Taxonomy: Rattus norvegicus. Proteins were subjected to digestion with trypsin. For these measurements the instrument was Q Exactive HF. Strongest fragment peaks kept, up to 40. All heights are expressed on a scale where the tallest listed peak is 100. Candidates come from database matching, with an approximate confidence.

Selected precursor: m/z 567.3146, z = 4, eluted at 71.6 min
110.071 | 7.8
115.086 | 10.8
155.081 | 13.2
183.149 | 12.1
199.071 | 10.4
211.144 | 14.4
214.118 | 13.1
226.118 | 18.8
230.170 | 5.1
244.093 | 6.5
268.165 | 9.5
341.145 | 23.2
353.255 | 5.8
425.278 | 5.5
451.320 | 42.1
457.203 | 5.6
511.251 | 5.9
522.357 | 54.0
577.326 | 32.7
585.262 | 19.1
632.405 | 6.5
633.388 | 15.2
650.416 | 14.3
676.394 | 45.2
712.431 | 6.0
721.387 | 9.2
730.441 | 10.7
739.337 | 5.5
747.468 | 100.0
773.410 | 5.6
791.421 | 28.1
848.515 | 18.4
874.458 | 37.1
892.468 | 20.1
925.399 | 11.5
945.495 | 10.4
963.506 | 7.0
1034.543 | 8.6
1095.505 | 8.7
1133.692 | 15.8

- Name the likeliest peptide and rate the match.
  VNAGDQPGADLGPLITPQAK[TMTpro], 99%

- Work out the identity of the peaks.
  155.081 is int(PG), 183.149 is int(PL-28), 211.144 is int(PL), 214.118 is b2, 226.118 is int(QP), 244.093 is int(DQ), 268.165 is int(LGP), 341.145 is int(DQP), 425.278 is int(PLIT), 451.320 is y1, 457.203 is b5, 511.251 is int(PGADLG), 522.357 is y2, 585.262 is b6, 632.405 is y3-18, 633.388 is y3-17, 650.416 is y3, 730.441 is y4-17, 739.337 is b8, 747.468 is y4, 848.515 is y5, 925.399 is b10, 1095.505 is b12

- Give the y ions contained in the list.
  y1, y2, y3, y4 and y5.

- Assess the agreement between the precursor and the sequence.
  From the calculated m/z, 567.3145, an error of +0.2 ppm follows.

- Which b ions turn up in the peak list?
  b2, b5, b6, b8, b10 and b12.

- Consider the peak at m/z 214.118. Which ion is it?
  The ion at m/z 214.118 is b2, corresponding to the first 2 residues (VN), charge 1+.